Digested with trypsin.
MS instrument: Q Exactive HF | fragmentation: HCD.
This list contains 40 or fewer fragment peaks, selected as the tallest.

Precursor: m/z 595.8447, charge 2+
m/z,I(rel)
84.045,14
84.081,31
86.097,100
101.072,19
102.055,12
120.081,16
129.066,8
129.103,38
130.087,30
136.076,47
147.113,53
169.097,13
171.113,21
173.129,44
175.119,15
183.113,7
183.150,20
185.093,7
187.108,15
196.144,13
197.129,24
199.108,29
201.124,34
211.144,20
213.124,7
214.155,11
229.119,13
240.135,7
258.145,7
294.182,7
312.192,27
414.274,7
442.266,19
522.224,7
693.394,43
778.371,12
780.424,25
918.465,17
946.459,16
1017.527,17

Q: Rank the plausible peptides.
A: TPLVSPPGPPTK
Assignment confidence: 99%

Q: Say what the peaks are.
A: 84.081 [imm. K-NH3] | 86.097 [imm. L/I] | 129.103 [y_1-H2O] | 130.087 [y_1-NH3] | 147.113 [y_1] | 169.097 [int VS-H2O] | 171.113 [a_2] | 183.150 [int PL-CO] | 185.093 [int SP] | 187.108 [int VS] | 199.108 [b_2] | 211.144 [int PL] | 294.182 [b_3-H2O] | 312.192 [b_3] | 442.266 [y_4] | 693.394 [y_7] | 780.424 [y_8]

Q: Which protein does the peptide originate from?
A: WH2 domain-containing protein (WIPF3, A0ABI7XI01), residues 199 to 210.